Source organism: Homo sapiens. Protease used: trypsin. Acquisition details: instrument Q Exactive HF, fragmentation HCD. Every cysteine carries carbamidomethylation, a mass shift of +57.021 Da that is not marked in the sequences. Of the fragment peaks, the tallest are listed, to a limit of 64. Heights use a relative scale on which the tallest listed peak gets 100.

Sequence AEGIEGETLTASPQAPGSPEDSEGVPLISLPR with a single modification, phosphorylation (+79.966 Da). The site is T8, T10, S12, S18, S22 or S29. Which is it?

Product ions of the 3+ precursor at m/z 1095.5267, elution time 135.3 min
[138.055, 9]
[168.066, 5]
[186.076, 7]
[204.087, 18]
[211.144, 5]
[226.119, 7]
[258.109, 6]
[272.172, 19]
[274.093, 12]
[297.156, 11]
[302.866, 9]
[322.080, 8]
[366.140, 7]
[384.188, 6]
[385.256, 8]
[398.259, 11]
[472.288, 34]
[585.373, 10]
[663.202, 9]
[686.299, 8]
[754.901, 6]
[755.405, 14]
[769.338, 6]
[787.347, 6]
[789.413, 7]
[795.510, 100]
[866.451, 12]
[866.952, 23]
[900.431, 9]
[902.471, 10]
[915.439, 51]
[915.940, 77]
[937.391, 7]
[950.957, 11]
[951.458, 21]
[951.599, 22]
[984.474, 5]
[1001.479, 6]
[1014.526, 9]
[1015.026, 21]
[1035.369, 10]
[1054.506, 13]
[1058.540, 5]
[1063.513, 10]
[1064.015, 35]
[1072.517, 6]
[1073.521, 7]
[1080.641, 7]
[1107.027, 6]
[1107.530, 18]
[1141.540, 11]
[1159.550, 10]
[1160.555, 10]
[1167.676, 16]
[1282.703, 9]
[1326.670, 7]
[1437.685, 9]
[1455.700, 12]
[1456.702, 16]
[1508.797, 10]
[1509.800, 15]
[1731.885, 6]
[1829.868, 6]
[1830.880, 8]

The residue carrying it is S18: AEGIEGETLTASPQAPGS(ph)PEDSEGVPLISLPR. Fits S18, not S22: y11 at 1167.676, y12 at 1282.703 and y14 at 1508.797. Checked against y17++ at 915.439, y18++ at 950.957 and b15 at 1455.700: S18 fits, no fit for S12. Evidence: y17++ at 915.439, y18++ at 950.957 and b15 at 1455.700. Fits S18. Does not fit T10.

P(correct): 99%
Ions assigned:
211.14	internal PL
226.12	internal PQ
258.11	b3
272.17	y2
297.16	internal PQA
322.08	internal PGS(ph)
384.19	internal ASPQ
385.26	y3
398.26	y7++
472.29	y4
585.37	y5
663.20	internal PGS(ph)PED
686.30	b7
754.90	y14++
769.34	b8-H2O
787.35	b8
789.41	y15-H3PO4++
795.51	y7
866.45	y17-H3PO4++
866.95	y17-H3PO4++ isotope
900.43	b9
915.44	y17++
915.94	y17++ isotope
950.96	y18++
951.46	y18++ isotope
951.60	y9
1001.48	b10
1014.53	y20-H3PO4++
1015.03	y20-H3PO4++ isotope
1054.51	b11-H2O
1063.51	y20++
1072.52	b11
1073.52	b11 isotope
1080.64	y10
1107.03	y21++
1141.54	b12-H2O
1159.55	b12
1160.56	b12 isotope
1167.68	y11
1282.70	y12
1437.69	b15-H2O
1455.70	b15
1456.70	b15 isotope
1508.80	y14
1509.80	y14 isotope
1731.89	y17-H3PO4
1829.87	y17
1830.88	y17 isotope